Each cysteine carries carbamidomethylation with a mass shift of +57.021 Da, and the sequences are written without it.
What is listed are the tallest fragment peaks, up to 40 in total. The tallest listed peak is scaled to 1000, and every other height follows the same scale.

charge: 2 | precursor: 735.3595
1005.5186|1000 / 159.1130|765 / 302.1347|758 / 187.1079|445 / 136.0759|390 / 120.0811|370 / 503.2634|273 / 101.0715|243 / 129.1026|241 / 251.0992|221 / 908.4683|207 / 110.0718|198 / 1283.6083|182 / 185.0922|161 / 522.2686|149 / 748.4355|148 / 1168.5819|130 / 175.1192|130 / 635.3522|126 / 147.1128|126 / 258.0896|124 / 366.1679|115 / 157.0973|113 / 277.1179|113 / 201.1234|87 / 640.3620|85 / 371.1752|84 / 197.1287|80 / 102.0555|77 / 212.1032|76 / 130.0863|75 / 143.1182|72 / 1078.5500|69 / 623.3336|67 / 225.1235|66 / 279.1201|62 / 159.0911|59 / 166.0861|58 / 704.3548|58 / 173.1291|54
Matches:
1. SVDYPCLLRPSY: 99%
Molecular formula: C66H100N16O20S
Calculated monoisotopic mass: 1468.7021 Da
Source protein: Carbamoyl-phosphate synthase [ammonia], mitochondrial (CPS1, P31327)
Position in protein: 1121-1132
Taxon: Homo sapiens
Precursor neutral mass: 1468.704 Da
Stretches of unproven order: S1-V2, P10-Y12
Ion assignments:
1005.5186|1000 (y8) / 159.1130|765 (a2) / 302.1347|758 (b3) / 187.1079|445 (b2) / 136.0759|390 (immonium Y) / 120.0811|370 (?) / 503.2634|273 (y8^2+) / 101.0715|243 (?) / 129.1026|241 (?) / 251.0992|221 (?) / 908.4683|207 (y7) / 110.0718|198 (?) / 1283.6083|182 (y10) / 185.0922|161 (PS internal) / 522.2686|149 (y4) / 748.4355|148 (y6) / 1168.5819|130 (y9) / 175.1192|130 (?) / 635.3522|126 (y5) / 147.1128|126 (?) / 258.0896|124 (PC internal) / 366.1679|115 (y3) / 157.0973|113 (PS-CO internal) / 277.1179|113 (?) / 201.1234|87 (?) / 640.3620|85 (PCLLR internal) / 371.1752|84 (PCL internal) / 197.1287|80 (?) / 102.0555|77 (?) / 212.1032|76 (?) / 130.0863|75 (?) / 143.1182|72 (?) / 1078.5500|69 (?) / 623.3336|67 (?) / 225.1235|66 (?) / 279.1201|62 (?) / 159.0911|59 (?) / 166.0861|58 (?) / 704.3548|58 (?) / 173.1291|54 (?)

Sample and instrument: Species sampled: Homo sapiens. MS/MS fragmentation: HCD.